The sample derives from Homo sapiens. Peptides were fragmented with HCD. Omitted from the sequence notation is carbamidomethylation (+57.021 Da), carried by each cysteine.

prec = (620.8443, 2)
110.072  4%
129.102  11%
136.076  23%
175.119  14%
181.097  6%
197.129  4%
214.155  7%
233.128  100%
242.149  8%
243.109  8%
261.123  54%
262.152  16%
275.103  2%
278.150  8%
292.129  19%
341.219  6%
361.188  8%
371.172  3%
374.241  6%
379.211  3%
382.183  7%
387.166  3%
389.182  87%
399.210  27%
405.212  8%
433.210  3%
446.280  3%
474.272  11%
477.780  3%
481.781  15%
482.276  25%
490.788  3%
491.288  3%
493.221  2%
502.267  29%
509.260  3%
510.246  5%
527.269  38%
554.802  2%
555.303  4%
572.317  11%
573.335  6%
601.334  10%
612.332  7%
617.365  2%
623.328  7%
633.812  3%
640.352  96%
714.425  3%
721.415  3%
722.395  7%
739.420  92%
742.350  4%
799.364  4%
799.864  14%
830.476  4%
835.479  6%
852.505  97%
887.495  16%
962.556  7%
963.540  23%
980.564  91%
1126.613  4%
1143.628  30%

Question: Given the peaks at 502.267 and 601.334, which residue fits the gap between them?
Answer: The separation is 99.067, consistent with valine (V) at residue mass 99.068.

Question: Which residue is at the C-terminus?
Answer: R (arginine).

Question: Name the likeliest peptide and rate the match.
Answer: PYQLVLQHSR
Estimated confidence: almost certain, 99%

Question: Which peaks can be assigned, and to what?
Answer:
175.12	y1
262.15	y2
399.21	y3
527.27	y4
640.35	y5
739.42	y6
852.51	y7
980.56	y8
490.79	y8²⁺
1143.63	y9
572.32	y9²⁺
261.12	b2
389.18	b3
502.27	b4
601.33	b5
714.43	b6
382.18	y3-NH3
509.26	y4-H2O
510.25	y4-NH3
623.33	y5-NH3
721.42	y6-H2O
722.40	y6-NH3
835.48	y7-NH3
962.56	y8-H2O
963.54	y8-NH3
481.78	y8-H2O²⁺
482.28	y8-NH3²⁺
371.17	b3-H2O
233.13	a2
361.19	a3
474.27	a4
612.33	precursor-NH3²⁺
214.16	int QL-CO
242.15	int QL
292.13	int YQ
341.22	int QLV
379.21	int LQH
405.21	int YQL
110.07	immonium H
136.08	immonium Y
491.29	y8²⁺+i

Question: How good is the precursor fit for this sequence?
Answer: Error +1.3 ppm vs. calculated m/z 620.8435.

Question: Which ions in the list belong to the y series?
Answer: y1, y2, y3, y4, y5, y6, y7, y8 and y9.